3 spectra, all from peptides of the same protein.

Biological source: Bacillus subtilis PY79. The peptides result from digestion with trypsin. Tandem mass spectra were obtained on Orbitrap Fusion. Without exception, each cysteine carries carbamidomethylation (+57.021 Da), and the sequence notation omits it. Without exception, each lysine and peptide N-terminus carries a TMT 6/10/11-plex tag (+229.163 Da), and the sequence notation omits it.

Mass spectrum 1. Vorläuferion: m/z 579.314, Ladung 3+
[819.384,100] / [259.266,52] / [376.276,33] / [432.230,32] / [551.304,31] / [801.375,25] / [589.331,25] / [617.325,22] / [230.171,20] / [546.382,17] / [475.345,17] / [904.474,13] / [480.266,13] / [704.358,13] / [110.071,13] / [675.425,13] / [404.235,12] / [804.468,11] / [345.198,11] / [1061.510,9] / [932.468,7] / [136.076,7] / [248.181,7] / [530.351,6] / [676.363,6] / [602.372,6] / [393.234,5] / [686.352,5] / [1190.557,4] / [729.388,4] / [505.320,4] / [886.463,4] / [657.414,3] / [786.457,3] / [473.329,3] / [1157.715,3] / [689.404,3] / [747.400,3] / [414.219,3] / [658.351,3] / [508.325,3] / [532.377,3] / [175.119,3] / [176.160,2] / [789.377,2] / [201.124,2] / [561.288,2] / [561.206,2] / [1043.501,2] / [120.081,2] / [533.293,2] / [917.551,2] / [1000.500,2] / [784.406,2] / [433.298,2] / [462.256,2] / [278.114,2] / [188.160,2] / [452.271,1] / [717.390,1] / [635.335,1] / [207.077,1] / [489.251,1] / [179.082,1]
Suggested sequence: YSHSDIEEAVK - very strong
Explained peaks: y1 376.276 | y2 475.345 | y3 546.382 | y4 675.425 | y5 804.468 | y6 917.551 | b1 393.234 | b2 480.266 | b3 617.325 | b4 704.358 | b5 819.384 | b6 932.468 | b7 1061.510 | b8 1190.557 | y4-H2O 657.414 | y5-H2O 786.457 | y8-H2O^2+ 551.304 | b2-H2O 462.256 | b4-H2O 686.352 | b5-H2O 801.375 | b7-H2O 1043.501 | a2 452.271 | a3 589.331 | a4 676.363 | a6 904.474 | immonium H 110.071 | immonium Y 136.076 | cleaved tag 230.171

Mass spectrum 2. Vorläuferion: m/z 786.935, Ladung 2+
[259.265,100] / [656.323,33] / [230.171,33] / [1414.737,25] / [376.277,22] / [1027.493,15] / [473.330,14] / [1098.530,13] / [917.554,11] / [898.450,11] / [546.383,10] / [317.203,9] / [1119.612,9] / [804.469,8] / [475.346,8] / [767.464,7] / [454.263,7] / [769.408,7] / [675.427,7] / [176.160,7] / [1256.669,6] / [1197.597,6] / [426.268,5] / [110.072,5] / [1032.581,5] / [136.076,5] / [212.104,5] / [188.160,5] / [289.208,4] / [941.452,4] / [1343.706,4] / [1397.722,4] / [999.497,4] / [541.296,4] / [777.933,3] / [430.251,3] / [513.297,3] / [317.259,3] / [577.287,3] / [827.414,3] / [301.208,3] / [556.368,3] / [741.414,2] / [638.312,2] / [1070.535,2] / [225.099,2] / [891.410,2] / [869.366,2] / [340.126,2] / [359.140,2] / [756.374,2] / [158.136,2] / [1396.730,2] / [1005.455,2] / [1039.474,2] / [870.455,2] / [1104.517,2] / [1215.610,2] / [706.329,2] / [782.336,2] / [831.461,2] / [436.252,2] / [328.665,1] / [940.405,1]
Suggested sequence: SHSDIEEAVK - very strong
Explained peaks: y1 376.277 | y2 475.346 | y3 546.383 | y4 675.427 | y5 804.469 | y6 917.554 | y7 1032.581 | y8 1119.612 | y9 1256.669 | b1 317.203 | b2 454.263 | b3 541.296 | b4 656.323 | b5 769.408 | b6 898.450 | b7 1027.493 | b8 1098.530 | b9 1197.597 | b2-H2O 436.252 | b4-H2O 638.312 | a1 289.208 | a2 426.268 | a3 513.297 | a5 741.414 | a6 870.455 | a7 999.497 | a8 1070.535 | precursor-H2O^2+ 777.933 | int. HS 225.099 | int. HSD 340.126 | immonium H 110.072 | cleaved tag 230.171

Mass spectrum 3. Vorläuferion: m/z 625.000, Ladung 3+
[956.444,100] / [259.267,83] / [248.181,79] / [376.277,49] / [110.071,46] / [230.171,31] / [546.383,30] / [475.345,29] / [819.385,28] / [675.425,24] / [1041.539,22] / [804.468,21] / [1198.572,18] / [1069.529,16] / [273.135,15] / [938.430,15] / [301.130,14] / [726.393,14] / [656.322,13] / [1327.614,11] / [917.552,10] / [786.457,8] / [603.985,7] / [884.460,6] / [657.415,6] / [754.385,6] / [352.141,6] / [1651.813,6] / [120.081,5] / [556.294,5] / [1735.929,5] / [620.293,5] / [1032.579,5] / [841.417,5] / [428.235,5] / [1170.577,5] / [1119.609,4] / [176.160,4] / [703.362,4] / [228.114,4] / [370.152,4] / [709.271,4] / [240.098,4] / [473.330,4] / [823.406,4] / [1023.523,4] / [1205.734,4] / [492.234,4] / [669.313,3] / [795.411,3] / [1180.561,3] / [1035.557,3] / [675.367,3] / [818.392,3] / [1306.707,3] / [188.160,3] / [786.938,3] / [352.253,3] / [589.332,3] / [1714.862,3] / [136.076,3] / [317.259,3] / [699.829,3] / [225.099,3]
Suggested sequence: HYSHSDIEEAVK - very strong
Explained peaks: y1 376.277 | y2 475.345 | y3 546.383 | y4 675.425 | y5 804.468 | y6 917.552 | y7 1032.579 | y8 1119.609 | b4 754.385 | b5 841.417 | b6 956.444 | b7 1069.529 | b8 1198.572 | b9 1327.614 | b10^2+ 699.829 | y4-H2O 657.415 | y5-H2O 786.457 | b5-H2O 823.406 | b6-H2O 938.430 | b8-H2O 1180.561 | a3 589.332 | a4 726.393 | a7 1041.539 | a8 1170.577 | int. SH 225.099 | immonium H 110.071 | immonium Y 136.076 | cleaved tag 230.171

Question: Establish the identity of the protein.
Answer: Spore coat protein G (cotG, P39801).

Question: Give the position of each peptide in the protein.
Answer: HYSHSDIEEAVK (3-14), YSHSDIEEAVK (4-14), SHSDIEEAVK (5-14).

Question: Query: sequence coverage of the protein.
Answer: covered=12; length=195 residues; coverage=6%